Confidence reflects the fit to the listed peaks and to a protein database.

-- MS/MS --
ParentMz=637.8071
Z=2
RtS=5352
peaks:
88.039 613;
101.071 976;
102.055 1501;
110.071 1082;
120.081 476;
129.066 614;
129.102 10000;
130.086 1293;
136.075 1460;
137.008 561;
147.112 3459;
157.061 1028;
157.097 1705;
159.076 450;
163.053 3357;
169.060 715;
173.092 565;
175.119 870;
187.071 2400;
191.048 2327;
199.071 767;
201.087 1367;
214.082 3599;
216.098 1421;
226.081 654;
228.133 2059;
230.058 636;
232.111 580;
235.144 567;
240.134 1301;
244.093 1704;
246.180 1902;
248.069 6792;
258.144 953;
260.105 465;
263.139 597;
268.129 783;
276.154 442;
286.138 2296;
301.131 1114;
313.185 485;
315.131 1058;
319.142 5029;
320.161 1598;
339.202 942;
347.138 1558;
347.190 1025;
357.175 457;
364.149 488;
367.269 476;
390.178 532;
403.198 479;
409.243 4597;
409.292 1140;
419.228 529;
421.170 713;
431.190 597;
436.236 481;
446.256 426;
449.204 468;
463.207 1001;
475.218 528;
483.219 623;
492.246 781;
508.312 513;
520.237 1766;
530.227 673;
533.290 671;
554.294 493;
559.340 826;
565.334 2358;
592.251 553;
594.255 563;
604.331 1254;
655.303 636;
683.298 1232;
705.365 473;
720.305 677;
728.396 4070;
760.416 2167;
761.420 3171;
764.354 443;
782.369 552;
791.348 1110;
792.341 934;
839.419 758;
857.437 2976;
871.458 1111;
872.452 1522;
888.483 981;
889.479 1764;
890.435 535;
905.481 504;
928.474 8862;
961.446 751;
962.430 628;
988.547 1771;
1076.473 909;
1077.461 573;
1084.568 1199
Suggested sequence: SCGVAEYGVYVK
Probability correct: 0.99
Also possible: n/a
Modified residues: none
Monoisotopic mass: 1273.6013 Da
Precursor error: -1.3 ppm
Intensity explained: 50%
Backbone bonds with an ion: 10 of 11
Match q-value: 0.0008
Measured neutral mass: 1273.600 Da
Order not shown by the fragments: S1-C2
Fragment annotation:
* 129.102 = y1-H2O
* 928.474 = y8
* 248.069 = b3
* 319.142 = a4
* 409.243 = y3
* 728.396 = y6
* 147.112 = y1
* 163.053 = a2
* 857.437 = y7
* 565.334 = y5
* 191.048 = b2
* 228.133 = internal GVA
* 246.180 = y2
* 320.161 = internal YGV
* 347.138 = b4
* 102.055 = imm. E
* 136.075 = imm. Y
* 130.086 = y1-NH3
* 1084.568 = y10
* 421.170 = internal AEYG
* 230.058 = b3-H2O
* 483.219 = internal YGVY
* 419.228 = internal GVYV
* 508.312 = y4
* 364.149 = internal AEY
* 449.204 = internal EYGV
* 260.105 = internal CGV
* 357.175 = internal GVAE

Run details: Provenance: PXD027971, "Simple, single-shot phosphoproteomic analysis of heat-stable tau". The study's record names Macaca mulatta and Rattus norvegicus. Conditions of this sample: material: dorsolateral prefrontal cortex; time: 25.3 years of age; age group: aged; extract: heat-stable fraction, total lysate (unenriched). Digestion: trypsin. MS instrument: Q Exactive.